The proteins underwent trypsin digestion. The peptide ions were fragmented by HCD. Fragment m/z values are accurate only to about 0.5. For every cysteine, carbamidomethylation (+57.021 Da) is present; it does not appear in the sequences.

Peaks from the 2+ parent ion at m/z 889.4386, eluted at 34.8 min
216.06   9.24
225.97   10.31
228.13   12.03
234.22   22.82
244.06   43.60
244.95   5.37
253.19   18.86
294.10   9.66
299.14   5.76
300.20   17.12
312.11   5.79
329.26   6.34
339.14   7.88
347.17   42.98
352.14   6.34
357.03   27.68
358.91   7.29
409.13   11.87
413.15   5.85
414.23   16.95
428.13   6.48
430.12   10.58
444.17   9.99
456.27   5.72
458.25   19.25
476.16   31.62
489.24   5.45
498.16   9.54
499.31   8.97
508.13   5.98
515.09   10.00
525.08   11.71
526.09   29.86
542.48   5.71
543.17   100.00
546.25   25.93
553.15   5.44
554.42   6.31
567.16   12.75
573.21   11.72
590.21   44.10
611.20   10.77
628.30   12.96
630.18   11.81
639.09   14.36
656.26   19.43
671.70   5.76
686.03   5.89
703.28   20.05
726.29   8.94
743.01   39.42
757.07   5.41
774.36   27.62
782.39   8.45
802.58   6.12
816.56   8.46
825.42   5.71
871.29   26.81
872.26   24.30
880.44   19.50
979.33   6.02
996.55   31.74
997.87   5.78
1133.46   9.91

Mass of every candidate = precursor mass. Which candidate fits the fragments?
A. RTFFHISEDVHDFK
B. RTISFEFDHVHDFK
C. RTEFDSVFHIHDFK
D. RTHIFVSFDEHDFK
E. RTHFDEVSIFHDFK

RTISFEFDHVHDFK (B).

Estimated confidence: 99%
Fragment annotation: 294.10 = y2; 409.13 = y3; 546.25 = y4; 782.39 = y6; 458.25 = b4; 996.55 = b8; 1133.46 = b9; 743.01 = b12(2+); 816.56 = b13(2+); 628.30 = y5-NH3; 979.33 = b8-NH3; 430.12 = a4